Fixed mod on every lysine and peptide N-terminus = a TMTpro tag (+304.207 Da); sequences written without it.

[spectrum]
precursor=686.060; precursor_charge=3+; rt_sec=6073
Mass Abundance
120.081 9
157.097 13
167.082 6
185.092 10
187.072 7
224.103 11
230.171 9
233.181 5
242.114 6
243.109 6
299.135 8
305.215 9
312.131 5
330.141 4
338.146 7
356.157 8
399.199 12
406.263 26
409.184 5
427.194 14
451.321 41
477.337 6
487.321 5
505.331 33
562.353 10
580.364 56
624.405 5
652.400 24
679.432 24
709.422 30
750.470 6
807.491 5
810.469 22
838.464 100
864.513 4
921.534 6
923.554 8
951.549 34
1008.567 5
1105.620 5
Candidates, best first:
1) TVFGELPSGGGAVEK - secure, 99%
PTMs: only the fixed ones | Chemical formula: C80[13C]14H152N18[15N]4O28 | Calculated monoisotopic mass: 2055.1498 Da | Explained intensity: 92% | Backbone bonds with an ion: 14 of 14 | Organism: Rattus norvegicus | Measured neutral mass: 2055.158 Da | Residues whose order the peaks leave open: none
Identified fragments:
- 120.081: imm. F
- 157.097: int. PS-CO
- 167.082: int. PS-H2O
- 185.092: int. PS
- 187.072: int. GE
- 224.103: int. PSG-H2O
- 242.114: int. PSG
- 243.109: int. GGGA
- 299.135: int. PSGG
- 305.215: intact tag
- 356.157: int. PSGGG
- 406.263: b1
- 427.194: int. PSGGGA
- 451.321: y1
- 477.337: a2
- 487.321: b2-H2O
- 505.331: b2
- 562.353: y2-H2O
- 580.364: y2
- 624.405: a3
- 652.400: b3
- 679.432: y3
- 709.422: b4
- 750.470: y4
- 807.491: y5
- 810.469: a5
- 838.464: b5
- 864.513: y6
- 921.534: y7
- 923.554: a6
- 951.549: b6
- 1008.567: y8
- 1105.620: y9

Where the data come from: Species sampled: Rattus norvegicus. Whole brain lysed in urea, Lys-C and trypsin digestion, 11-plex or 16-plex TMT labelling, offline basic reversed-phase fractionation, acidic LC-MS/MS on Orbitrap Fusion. The sample: material: whole brain. Digestion of the proteins employed trypsin. Instrument: Orbitrap Fusion, HCD.